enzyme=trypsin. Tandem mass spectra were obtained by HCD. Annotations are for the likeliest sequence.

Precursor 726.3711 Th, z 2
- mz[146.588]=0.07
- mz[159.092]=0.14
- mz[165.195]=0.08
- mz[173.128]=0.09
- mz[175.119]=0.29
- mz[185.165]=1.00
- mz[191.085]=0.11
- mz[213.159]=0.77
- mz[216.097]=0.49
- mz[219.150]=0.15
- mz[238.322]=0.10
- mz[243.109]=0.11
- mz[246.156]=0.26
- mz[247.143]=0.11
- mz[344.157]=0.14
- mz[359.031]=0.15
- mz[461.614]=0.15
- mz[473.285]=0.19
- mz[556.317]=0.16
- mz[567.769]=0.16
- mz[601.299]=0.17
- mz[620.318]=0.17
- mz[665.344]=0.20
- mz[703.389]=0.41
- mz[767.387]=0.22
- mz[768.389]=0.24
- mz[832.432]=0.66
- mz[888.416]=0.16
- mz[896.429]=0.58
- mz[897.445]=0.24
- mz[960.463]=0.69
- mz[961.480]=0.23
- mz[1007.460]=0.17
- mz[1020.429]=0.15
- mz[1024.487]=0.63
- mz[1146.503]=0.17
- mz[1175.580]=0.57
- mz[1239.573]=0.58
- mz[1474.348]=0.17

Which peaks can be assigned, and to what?
175.12: y1, 185.17: a2, 213.16: b2, 216.10: SQ internal, 246.16: y2, 344.16: SQQ internal, 473.29: y4, 556.32: y5-64, 567.77: y9-18(2+), 620.32: y5, 703.39: y6-64, 767.39: y6, 832.43: y7-64, 896.43: y7, 1007.46: y8-17, 1024.49: y8, 1175.58: y10-64, 1239.57: y10

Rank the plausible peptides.
  VLSQQEFM[Oxidation]QVAR | 0.99